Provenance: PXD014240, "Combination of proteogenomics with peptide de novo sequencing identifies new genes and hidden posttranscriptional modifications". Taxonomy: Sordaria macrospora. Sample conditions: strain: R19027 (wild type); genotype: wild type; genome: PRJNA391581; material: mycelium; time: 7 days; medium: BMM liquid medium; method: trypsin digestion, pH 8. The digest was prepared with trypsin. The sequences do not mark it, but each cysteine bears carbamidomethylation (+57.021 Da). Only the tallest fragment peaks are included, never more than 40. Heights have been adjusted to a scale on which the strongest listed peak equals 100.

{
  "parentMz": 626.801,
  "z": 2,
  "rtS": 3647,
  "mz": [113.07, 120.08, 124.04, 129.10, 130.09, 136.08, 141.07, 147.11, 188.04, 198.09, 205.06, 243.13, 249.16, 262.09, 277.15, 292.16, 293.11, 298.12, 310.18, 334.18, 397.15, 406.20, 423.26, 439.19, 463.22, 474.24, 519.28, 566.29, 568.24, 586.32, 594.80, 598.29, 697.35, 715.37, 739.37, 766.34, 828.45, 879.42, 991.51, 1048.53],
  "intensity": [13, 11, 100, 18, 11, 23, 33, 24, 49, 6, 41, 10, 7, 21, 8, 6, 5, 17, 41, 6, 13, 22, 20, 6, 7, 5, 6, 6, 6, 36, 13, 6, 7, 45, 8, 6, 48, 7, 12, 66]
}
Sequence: GM(ox)GYLEYLYK [almost certain]
Chemical formula: C59H85N11O17S
Calculated mass: 1251.5846 Da
Matched intensity: 72%
Taxon: Sordaria macrospora
Precursor neutral mass: 1251.587 Da
Peptide ends: one end was not made by the enzyme
Residues whose order the peaks leave open: none
What each peak is: 129.10 = y1-H2O, 130.09 = y1-NH3, 136.08 = imm. Y, 141.07 = b2-CH4SO, 147.11 = y1, 198.09 = b3-CH4SO, 205.06 = b2, 243.13 = int(LE), 249.16 = int(YL-CO), 262.09 = b3, 277.15 = int(YL), 292.16 = y2-H2O, 293.11 = int(EY), 310.18 = y2, 334.18 = int(GYL), 406.20 = int(YLE), 423.26 = y3, 463.22 = int(GYLE), 474.24 = b5-CH4SO, 519.28 = int(LEYL), 566.29 = y9-CH4SO^2+, 586.32 = y4, 594.80 = precursor-CH4SO^2+, 598.29 = y9^2+, 697.35 = y5-H2O, 715.37 = y5, 766.34 = b7-CH4SO, 828.45 = y6, 879.42 = b8-CH4SO, 991.51 = y7, 1048.53 = y8